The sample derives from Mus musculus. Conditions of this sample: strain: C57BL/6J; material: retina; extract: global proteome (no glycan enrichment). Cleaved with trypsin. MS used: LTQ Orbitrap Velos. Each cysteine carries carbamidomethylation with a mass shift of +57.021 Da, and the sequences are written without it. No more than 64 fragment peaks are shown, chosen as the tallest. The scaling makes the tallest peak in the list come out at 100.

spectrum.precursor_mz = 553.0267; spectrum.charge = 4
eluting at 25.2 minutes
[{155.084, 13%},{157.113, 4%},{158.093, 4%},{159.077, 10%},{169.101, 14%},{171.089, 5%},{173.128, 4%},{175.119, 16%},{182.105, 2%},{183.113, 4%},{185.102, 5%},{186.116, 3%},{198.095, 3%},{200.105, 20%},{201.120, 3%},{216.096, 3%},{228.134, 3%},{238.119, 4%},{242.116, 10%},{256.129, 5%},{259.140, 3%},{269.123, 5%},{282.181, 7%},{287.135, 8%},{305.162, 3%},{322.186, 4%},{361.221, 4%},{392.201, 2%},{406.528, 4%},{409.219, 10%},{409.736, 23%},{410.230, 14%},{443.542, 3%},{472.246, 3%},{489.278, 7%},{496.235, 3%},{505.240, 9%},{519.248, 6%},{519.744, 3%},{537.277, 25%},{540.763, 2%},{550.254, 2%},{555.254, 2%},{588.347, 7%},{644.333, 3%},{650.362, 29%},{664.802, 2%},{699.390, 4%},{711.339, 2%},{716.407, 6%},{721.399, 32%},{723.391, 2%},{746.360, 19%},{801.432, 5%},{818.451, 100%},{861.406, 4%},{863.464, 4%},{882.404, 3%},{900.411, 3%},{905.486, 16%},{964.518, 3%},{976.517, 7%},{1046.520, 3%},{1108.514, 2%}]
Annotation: y1 +R 175.12, y3 +SV 361.22, y4 +Q 489.28, y5 +V 588.35, y6 +Q 716.41, y7 +F 863.46, y8 +T 964.52, b7 900.41, b8++ +H 519.25, b9 +A 1108.51, y1-NH3 158.09, y4-NH3 472.25, y6-NH3 699.39, b7-H2O 882.40, b11-H2O++ 664.80
Candidates:
1. HFREWGSHAHTFQVQSVR	probable, 90%
Monoisotopic mass: 2208.0726 Da | Mass error: +2.3 ppm | Intensity explained: 14% | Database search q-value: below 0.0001 | From protein: Beta-crystallin A4 (Cryba4, Q9JJV0) | Species: Mus musculus | Order not shown by the fragments: H1-S7, S16-V17